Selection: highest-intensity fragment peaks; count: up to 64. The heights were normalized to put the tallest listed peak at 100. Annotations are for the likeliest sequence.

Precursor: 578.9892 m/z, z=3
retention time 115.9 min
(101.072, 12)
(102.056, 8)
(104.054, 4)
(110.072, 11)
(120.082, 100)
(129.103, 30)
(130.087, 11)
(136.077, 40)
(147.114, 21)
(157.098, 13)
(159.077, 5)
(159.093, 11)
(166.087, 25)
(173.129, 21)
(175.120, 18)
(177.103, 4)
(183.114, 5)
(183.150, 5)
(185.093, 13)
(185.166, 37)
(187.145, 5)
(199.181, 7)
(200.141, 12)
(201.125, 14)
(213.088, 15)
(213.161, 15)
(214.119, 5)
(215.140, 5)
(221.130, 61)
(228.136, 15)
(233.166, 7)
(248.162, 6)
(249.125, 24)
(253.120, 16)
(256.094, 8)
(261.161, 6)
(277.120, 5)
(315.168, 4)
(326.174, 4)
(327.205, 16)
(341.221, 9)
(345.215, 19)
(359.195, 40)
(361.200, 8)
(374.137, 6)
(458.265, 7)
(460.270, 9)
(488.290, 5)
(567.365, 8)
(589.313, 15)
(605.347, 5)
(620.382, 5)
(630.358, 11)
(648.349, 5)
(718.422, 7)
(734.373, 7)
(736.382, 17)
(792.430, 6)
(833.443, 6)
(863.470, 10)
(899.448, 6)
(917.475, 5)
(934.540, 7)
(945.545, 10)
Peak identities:
Imm-F	120.082
a2	221.130
y1-H2O	129.103
b2	249.125
y1	147.114
y3	345.215
y3-H2O	327.205
y1-NH3	130.087
y11^2	630.358
y8	934.540
y2	248.162
y5	620.382
internal PDL	326.174
internal LSN	315.168
Potential peptides:
* TFINPDLSNIFKPTK, probability 0.99
Theoretical neutral mass: 1733.9352 Da | Bonds covered: 7 of 14 | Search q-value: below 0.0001

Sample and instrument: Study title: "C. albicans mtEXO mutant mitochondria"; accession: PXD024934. The sample material stems from Candida albicans. Sample details: material: isolated mitochondria; extract: FASP trypsin digest. The digestion used trypsin. For these measurements the instrument was LTQ Orbitrap Elite and fragmentation was done by HCD.